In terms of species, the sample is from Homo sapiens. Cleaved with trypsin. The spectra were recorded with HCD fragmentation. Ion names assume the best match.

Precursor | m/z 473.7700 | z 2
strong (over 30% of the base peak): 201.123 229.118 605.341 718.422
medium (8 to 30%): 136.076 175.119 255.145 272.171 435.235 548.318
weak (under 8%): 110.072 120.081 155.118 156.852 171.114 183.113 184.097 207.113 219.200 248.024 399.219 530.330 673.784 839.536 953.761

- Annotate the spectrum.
  605.341 (y(5)), 201.123 (a(2)), 718.422 (y(6)), 229.118 (b(2)), 255.145 (y(2)-NH3), 435.235 (y(3)), 548.318 (y(4)), 175.119 (y(1)), 136.076 (imm(Y)), 272.171 (y(2)), 399.219 (b(4)), 171.114 (internal-LG)

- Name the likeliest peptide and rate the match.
  1. N[Deamidated]LLGLYPR - 99%

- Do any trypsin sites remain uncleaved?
  Zero missed sites.